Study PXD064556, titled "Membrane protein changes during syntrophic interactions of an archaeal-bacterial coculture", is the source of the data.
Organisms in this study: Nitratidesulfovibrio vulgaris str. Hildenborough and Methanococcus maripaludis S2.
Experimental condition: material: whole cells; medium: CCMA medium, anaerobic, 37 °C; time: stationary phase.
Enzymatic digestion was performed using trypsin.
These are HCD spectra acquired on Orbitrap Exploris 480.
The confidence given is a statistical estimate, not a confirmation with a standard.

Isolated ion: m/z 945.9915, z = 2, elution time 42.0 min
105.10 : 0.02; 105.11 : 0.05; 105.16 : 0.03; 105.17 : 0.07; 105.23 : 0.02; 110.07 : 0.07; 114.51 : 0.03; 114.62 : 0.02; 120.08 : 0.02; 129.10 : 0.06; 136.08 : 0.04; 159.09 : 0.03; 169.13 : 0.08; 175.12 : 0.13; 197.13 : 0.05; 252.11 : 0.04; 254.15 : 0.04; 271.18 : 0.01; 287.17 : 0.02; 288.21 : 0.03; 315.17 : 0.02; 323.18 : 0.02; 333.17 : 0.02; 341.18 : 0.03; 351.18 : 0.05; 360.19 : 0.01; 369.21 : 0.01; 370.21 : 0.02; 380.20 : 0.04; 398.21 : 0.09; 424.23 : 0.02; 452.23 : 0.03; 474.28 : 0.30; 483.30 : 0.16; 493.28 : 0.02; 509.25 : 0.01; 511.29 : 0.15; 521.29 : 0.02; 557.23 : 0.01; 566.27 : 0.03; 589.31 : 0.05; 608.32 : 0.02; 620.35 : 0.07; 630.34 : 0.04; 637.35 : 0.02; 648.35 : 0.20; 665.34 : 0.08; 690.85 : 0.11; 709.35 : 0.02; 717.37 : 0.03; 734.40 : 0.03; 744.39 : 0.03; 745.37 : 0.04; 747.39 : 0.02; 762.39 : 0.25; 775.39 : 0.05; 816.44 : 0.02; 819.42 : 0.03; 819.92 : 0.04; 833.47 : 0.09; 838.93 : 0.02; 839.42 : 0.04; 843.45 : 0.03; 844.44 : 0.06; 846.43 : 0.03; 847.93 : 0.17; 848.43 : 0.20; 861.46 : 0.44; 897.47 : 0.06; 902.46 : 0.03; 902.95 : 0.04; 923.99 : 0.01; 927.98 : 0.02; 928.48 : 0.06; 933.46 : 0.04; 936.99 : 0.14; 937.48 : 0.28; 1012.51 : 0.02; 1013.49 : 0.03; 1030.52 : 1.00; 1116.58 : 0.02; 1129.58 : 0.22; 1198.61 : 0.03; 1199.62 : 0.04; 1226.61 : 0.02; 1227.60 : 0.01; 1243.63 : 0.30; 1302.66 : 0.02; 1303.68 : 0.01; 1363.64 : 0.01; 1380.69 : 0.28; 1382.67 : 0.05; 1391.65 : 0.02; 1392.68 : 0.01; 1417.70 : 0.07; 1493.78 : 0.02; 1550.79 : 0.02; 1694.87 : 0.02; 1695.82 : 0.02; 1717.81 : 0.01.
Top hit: PVGSGIHNVPSAWDWLR
Confidence in the match: very high
Also possible: none found
Mods: none | Elemental formula: C87H127N25O23 | Calculated monoisotopic mass: 1889.9537 Da | Intensity explained: 84% | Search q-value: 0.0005 | From protein: Tetrahydromethanopterin S-methyltransferase subunit H (mtrH, Q6LWY7) | Location: 222-238 | Species: Methanococcus maripaludis | Peptide ends: one end was not made by the enzyme | Residues the ladder does not order: none
Peak annotations: y1 = 175.12; y2 = 288.21; y3 = 474.28; y4 = 589.31; y5 = 775.39; y6 = 846.43; y7 = 933.46; y8 = 1030.52; y9 = 1129.58; y10 = 1243.63; y11 = 1380.69; y11(2+) = 690.85; y12 = 1493.78; y12(2+) = 747.39; y13 = 1550.79; y14(2+) = 819.42; y15(2+) = 847.93; y16(2+) = 897.47; b2 = 197.13; b3 = 254.15; b4 = 341.18; b5 = 398.21; b6 = 511.29; b7 = 648.35; b8 = 762.39; b9 = 861.46; b12 = 1116.58; b13 = 1302.66; b14 = 1417.70; b14(2+) = 709.35; y2-NH3 = 271.18; y8-H2O = 1012.51; y8-NH3 = 1013.49; y15-H2O(2+) = 838.93; b4-H2O = 323.18; b5-H2O = 380.20; b6-H2O = 493.28; b7-H2O = 630.34; b8-H2O = 744.39; b8-NH3 = 745.37; b9-H2O = 843.45; b9-NH3 = 844.44; a2 = 169.13; a5 = 370.21; a6 = 483.30; a7 = 620.35; a8 = 734.40; a9 = 833.47; prec-H2O(2+) = 936.99; prec-NH3(2+) = 937.48; internal-HN = 252.11; internal-GSGI = 315.17; internal-HNV = 351.18; imm H = 110.07; imm W = 159.09; y14(2+) iso1 = 819.92; y15-H2O(2+) iso1 = 839.42; y15(2+) iso1 = 848.43